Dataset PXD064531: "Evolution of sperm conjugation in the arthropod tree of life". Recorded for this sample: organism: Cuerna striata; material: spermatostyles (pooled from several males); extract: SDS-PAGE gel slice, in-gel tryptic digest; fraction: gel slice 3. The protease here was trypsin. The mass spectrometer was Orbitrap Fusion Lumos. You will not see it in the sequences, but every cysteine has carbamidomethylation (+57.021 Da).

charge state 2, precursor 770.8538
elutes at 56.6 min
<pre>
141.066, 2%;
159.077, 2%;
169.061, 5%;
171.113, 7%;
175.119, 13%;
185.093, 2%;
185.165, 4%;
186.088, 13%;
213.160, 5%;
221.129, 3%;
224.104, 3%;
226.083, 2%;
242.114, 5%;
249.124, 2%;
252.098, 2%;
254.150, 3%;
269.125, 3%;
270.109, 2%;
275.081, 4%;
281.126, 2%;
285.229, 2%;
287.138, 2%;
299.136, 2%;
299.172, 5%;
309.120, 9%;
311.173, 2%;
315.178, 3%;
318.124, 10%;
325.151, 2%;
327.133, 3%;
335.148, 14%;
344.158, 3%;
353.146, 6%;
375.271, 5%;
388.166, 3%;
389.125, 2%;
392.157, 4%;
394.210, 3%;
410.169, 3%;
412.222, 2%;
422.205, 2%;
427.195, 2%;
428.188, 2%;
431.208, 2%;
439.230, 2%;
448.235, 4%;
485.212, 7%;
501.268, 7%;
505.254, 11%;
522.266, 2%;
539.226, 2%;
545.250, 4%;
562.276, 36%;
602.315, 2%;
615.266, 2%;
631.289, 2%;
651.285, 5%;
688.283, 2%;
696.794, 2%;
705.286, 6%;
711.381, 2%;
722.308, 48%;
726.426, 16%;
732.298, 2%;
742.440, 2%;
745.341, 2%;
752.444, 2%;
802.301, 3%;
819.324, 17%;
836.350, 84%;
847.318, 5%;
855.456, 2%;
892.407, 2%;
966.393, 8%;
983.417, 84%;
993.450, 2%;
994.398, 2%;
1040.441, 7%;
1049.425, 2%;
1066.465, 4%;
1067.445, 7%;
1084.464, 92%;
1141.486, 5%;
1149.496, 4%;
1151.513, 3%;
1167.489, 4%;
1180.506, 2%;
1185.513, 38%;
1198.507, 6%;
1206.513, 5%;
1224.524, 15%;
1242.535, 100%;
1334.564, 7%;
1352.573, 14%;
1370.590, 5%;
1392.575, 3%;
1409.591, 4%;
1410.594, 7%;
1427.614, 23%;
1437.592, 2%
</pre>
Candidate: IGQGTTFNCGGLCR - 99%
Modified residues: only the fixed ones
Elemental formula: C62H101N21O21S2
Calculated monoisotopic mass: 1539.6922 Da
Precursor error: +0.5 ppm
Order not fixed by the main ion series: none
Fragment matches: 1242.535 y11; 1084.464 y9; 836.350 y7; 983.417 y8; 722.308 y6; 1185.513 y10; 562.276 y5; 1427.614 y13; 819.324 y7-NH3; 1224.524 y11-H2O; 1352.573 y12-H2O; 335.148 y2; 175.119 y1; 186.088 internal GQ; 505.254 y4; 318.124 y2-NH3; 966.393 y8-NH3; 1067.445 y9-NH3; 1410.594 y13-NH3; 171.113 b2; 705.286 y6-NH3; 299.172 b3; 1370.590 y12; 275.081 internal NC; 1409.591 y13-H2O; 448.235 y3; 545.250 y5-NH3; 1167.489 y10-H2O; 1066.465 y9-H2O; 410.169 y7-NH3 2+; 221.129 internal TF-CO; 344.158 internal GQGT; 388.166 internal CGGL; 141.066 internal GT-H2O; 431.208 y3-NH3; 389.125 internal NCGG; 439.230 b5-H2O; 249.124 internal TF; 159.077 internal GT